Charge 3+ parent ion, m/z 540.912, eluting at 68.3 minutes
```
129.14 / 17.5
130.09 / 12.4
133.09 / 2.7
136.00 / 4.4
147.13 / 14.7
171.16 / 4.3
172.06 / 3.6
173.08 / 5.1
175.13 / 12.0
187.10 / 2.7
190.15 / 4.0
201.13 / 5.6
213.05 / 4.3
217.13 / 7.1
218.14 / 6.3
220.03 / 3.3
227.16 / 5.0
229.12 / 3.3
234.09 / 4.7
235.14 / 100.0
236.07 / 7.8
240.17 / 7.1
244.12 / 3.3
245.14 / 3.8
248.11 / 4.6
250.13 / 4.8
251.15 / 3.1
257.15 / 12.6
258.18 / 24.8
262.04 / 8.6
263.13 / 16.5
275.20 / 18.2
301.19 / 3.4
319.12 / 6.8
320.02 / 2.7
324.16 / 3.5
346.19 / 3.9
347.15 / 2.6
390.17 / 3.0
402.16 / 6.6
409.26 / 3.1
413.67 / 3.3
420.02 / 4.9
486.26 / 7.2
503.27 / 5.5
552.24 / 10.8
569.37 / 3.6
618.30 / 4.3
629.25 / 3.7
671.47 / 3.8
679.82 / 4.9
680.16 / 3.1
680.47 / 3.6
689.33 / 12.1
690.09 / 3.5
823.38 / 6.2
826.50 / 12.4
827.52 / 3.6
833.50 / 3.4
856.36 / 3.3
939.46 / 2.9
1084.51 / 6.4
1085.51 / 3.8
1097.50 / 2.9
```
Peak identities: 129.14 y1-H2O | 147.13 y1 | 235.14 a2 | 245.14 b2-H2O | 257.15 y2-H2O | 258.18 y2-NH3 | 263.13 b2 | 275.20 y2 | 346.19 b3-H2O | 390.17 y3 | 486.26 y4-NH3 | 503.27 y4 | 618.30 y5 | 679.82 y12 2+ | 689.33 y6 | 826.50 y7 | 827.52 y7 iso1 | 939.46 y8 | 1097.50 y10
Matches:
  DFTC[+57.0215]SAIHADLDQK [99%]
Mods: carbamidomethylation on C4
Elemental formula: C68H105N19O25S
Explained intensity: 55%
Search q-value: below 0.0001
Protein's organism: Prymnesium parvum
Measured neutral mass: 1619.714 Da
Order not fixed by the main ion series: D1-F2, T3-C4, S5-A6

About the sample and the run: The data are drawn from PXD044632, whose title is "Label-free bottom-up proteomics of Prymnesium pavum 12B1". Material from Prymnesium parvum was analysed. Recorded for this sample: strain: 12B1; material: lyophilized cell pellet; extract: tryptic peptides (urea/SDS lysate). Digestion was done with trypsin. The fragmentation method was HCD, and the measurements were made on Orbitrap Fusion. MS2 resolution: low (0.5 m/z tolerance).